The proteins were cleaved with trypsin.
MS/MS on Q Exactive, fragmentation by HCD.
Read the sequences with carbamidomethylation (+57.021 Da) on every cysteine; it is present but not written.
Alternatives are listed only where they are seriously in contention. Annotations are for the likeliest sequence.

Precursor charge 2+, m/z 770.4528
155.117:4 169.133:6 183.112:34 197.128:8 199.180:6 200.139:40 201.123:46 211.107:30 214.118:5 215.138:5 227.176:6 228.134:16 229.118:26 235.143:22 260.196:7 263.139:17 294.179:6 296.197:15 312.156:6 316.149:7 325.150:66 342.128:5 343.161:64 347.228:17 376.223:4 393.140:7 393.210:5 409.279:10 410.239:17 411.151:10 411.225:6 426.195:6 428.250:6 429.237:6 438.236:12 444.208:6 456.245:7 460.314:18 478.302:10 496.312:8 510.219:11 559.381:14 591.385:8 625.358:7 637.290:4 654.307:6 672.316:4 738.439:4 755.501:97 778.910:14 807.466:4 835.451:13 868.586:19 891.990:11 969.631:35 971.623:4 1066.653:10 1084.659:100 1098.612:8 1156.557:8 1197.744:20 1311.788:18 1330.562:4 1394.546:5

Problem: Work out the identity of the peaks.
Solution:
260.20 y2 +IK
347.23 y3 +S
460.31 y4 +L
559.38 y5 +V
755.50 y7 +PV
868.59 y8 +L
969.63 y9 +T
1084.66 y10 +D
1197.74 y11 +I
1311.79 y12 +N
229.12 b2 +EV
343.16 b3 +N
456.25 b4 +I
672.32 b6 +DT
1066.65 y10-H2O
211.11 b2-H2O
325.15 b3-H2O
438.24 b4-H2O
654.31 b6-H2O
201.12 a2
428.25 a4
169.13 int. PV-CO
197.13 int. PV
200.14 int. NI-CO
214.12 int. VN
215.14 int. TL
228.13 int. NI
296.20 int. PVV
409.28 int. LPVV
444.21 int. NIDT
496.31 int. PVVLS

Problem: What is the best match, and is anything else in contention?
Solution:
  EVNIDTLPVVLSIK	near certain

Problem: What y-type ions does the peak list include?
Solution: y2, y3, y4, y5, y7, y8, y9, y10, y11 and y12.

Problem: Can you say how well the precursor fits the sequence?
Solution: Computed m/z 770.4533, giving -0.6 ppm error.